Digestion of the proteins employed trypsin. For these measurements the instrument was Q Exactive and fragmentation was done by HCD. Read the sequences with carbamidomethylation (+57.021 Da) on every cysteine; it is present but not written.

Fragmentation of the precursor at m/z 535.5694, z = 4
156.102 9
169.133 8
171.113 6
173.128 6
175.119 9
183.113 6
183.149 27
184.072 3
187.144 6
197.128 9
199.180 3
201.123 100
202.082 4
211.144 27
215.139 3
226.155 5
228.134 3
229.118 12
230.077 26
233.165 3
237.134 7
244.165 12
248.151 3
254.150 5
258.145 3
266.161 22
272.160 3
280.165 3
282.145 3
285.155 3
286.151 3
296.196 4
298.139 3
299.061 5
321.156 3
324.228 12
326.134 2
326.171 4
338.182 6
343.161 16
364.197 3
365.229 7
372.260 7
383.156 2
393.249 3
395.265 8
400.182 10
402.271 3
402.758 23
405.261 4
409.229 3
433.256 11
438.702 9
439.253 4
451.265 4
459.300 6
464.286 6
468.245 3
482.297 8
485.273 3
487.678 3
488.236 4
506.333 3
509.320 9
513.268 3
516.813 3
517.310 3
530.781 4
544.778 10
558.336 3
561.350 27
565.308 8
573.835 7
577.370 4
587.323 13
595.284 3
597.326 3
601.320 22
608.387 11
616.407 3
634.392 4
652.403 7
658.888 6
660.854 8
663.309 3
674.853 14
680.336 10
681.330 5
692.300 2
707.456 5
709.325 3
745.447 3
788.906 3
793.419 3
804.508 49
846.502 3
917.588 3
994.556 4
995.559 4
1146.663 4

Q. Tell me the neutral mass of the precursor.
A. Applying (m/z − 1.00728) × 4 yields 2138.248 Da.

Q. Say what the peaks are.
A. y2 at 244.165, y3 at 372.260, y4 at 509.320, y5 at 608.387, y6 at 707.456, y7 at 804.508, y7^2 at 402.758, y8 at 917.588, y8^2 at 459.300, y9^2 at 516.813, y10 at 1146.663, y10^2 at 573.835, y12^2 at 658.888, b2 at 229.118, b3 at 326.171, b4 at 439.253, y2-H2O at 226.155, a2 at 201.123, IAS-H2O internal at 254.150, SLG internal at 258.145, IAS internal at 272.160, GIN internal at 285.155, PVV internal at 296.196, IPL internal at 324.228, IND internal at 343.161, VHK internal at 365.229, PLIA internal at 395.265, GIND internal at 400.182, PVVH internal at 433.256, PLIAS internal at 482.297, PVVHK internal at 561.350

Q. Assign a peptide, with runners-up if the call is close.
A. DIPLIASLGINDIPVVHKPK
Confidence in the match: very high, 99%
Not ruled out: none close

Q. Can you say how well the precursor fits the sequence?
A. The error is +1.0 ppm, given a calculated m/z of 535.5689.

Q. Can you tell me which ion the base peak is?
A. At m/z 201.123 the ion is a2, which denotes the first 2 residues (DI), charge 1+, minus CO.

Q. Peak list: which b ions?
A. b2, b3 and b4.

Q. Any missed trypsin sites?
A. Count: 0.